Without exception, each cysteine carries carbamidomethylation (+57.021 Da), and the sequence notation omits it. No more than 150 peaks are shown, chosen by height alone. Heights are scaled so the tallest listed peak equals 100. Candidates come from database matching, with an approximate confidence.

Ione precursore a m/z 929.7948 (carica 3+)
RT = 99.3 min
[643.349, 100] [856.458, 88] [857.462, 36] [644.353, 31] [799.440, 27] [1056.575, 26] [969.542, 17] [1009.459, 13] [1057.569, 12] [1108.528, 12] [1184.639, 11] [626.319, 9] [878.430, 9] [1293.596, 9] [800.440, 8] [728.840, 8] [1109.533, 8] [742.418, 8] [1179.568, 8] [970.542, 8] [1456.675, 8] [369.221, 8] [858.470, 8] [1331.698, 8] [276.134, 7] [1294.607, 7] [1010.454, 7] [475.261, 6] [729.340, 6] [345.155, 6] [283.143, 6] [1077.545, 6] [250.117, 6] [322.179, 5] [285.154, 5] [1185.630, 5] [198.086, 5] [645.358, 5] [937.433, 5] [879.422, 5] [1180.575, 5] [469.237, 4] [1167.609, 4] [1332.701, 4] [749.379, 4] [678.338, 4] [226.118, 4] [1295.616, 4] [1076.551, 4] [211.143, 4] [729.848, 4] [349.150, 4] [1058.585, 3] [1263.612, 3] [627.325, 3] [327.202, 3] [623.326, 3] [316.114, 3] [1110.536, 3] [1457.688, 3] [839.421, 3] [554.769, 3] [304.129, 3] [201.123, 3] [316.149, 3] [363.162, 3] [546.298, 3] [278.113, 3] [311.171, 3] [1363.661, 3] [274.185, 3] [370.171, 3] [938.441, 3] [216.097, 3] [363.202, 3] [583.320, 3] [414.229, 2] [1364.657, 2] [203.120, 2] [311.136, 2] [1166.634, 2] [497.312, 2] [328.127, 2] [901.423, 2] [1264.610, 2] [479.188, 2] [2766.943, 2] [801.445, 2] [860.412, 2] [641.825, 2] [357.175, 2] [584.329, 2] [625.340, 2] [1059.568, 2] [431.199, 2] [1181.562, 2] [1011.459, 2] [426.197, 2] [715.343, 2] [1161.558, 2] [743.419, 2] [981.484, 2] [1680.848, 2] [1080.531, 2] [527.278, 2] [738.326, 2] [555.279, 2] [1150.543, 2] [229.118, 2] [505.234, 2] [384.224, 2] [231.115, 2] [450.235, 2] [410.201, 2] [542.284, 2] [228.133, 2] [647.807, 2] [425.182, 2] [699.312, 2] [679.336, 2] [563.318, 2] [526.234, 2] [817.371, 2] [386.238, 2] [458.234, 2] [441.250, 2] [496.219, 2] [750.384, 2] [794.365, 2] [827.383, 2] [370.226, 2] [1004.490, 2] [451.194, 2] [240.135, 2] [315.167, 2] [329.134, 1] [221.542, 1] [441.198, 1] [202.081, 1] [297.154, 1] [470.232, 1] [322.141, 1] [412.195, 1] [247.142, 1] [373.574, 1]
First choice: KYASLDAEMVANYFQSLGGVPASNVR - 99%
Formula: C123H191N33O39S
Precursor mass error: -2.6 ppm
Matched intensity: 81%
Backbone bonds with an ion: 21 of 25
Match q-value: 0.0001
Source protein: Peptidase C14 caspase domain-containing protein (NITMOv2_3684, A0A0K2GGK9)
Residues: 397-422
Taxon: Nitrospira moscoviensis
Residues the ladder does not order: K1-A3, S23-N24, V25-R26
Fragment assignments: internal QS-H2O = 198.086, internal SL = 201.123, internal SN = 202.081, internal MV-CO = 203.120, internal QS = 216.097, internal LGG = 228.133, internal LD = 229.118, internal MV = 231.115, internal NY-CO = 250.117, y2 = 274.185, internal FQ = 276.134, internal NY = 278.113, internal YF-CO = 283.143, internal VAN = 285.154, internal YAS-H2O = 304.129, internal YF = 311.136, internal GGVP = 311.171, internal SLGG = 315.167, internal DAE = 316.114, internal SLD = 316.149, internal YAS = 322.141, y6(2+) = 322.179, internal LGGV = 327.202, internal FQS-H2O = 345.155, internal ANY = 349.150, internal FQS = 363.162, b3 = 363.202, internal PASN = 370.171, internal NYF = 425.182, b8-NH3(2+) = 431.199, b4 = 450.235, y4-NH3 = 458.234, internal PASNV = 469.237, y4 = 475.261, internal ANYF = 496.219, b9(2+) = 505.234, y5 = 546.298, b10(2+) = 554.769, b5 = 563.318, y6-H2O = 625.340, y6-NH3 = 626.319, y6-NH3 isotope = 627.325, y6 = 643.349, y6 isotope = 644.353, y6 2nd isotope = 645.358, b6 = 678.338, b6 isotope = 679.336, b13(2+) = 728.840, b13(2+) isotope = 729.340, b13(2+) 2nd isotope = 729.848, y7 = 742.418, y7 isotope = 743.419, b7 = 749.379, b7 isotope = 750.384, y8 = 799.440, y8 isotope = 800.440, y8 2nd isotope = 801.445, y9 = 856.458, y9 isotope = 857.462, y9 2nd isotope = 858.470, b8-H2O = 860.412, b8 = 878.430, y10 = 969.542, y10 isotope = 970.542, b9 = 1009.459, b9 isotope = 1010.454, b9 2nd isotope = 1011.459, y11 = 1056.575, a10 = 1080.531, b10 = 1108.528, b10 isotope = 1109.533, b10 2nd isotope = 1110.536, b11-H2O = 1161.558, y12-H2O = 1166.634, y12-NH3 = 1167.609, b11 = 1179.568, b11 isotope = 1180.575, y12 = 1184.639, b12 = 1293.596, b12 isotope = 1294.607, b12 2nd isotope = 1295.616, y13 = 1331.698, y13 isotope = 1332.701, b13 = 1456.675, b13 isotope = 1457.688

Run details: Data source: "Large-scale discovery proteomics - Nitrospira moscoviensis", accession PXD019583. Organism of origin: Nitrospira moscoviensis. Conditions of this sample: run type: fraction series; strain: M-1; genome: NZ_CP011801.1; material: cells; medium: NOB mineral salts medium with nitrite; setting: membrane bioreactor, steady state; extract: soluble protein fraction, high pH reversed-phase fractionated; fraction: high pH fraction 7. Digestion was done with trypsin. Analysis was carried out on Q Exactive.